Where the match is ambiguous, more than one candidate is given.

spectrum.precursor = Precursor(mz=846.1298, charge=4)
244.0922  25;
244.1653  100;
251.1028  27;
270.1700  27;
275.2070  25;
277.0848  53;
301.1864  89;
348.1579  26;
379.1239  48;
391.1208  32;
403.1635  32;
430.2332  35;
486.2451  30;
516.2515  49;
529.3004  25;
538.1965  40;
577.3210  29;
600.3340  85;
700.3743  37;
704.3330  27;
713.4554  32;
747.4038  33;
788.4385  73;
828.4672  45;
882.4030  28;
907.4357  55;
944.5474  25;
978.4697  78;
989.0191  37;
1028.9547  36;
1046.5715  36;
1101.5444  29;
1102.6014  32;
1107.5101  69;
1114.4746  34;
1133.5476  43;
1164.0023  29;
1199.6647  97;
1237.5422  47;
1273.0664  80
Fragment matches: 244.1653 (y(2) +PK); 301.1864 (y(3) +G); 430.2332 (y(4) +E); 529.3004 (y(5) +V); 600.3340 (y(6) +A); 747.4038 (y(7) +F); 907.4357 (y(8) +C(cam)); 978.4697 (y(9) +A); 1107.5101 (y(10) +E); 704.3330 (y(12)^2 +DK(cam)); 1114.4746 (y(19)^2); 1164.0023 (y(20)^2 +V); 1237.5422 (y(21)^2 +F); 1273.0664 (y(22)^2 +A); 348.1579 (b(3) +TVM(ox)); 244.0922 (internal-EN); 277.0848 (internal-M(ox)E); 538.1965 (internal-M(ox)ENF)
Best match: TVM(ox)ENFVAFVDKC(cam)C(cam)AADDK(cam)EAC(cam)FAVEGPK
Probability correct: 0.50
Runners-up: TVM(ox)ENFVAFVDKC(cam)C(cam)AADD(cam)KEAC(cam)FAVEGPK, probability 0.15; TVM(ox)ENFVAFVDK(cam)C(cam)C(cam)AADDKEAC(cam)FAVEGPK, probability 0.05
Same sequence; the site is what is uncertain.
Neutral mass: 3380.490 Da

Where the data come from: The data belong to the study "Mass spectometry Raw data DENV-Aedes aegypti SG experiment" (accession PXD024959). The study covers Aedes aegypti and Dengue virus. Enzyme: trypsin.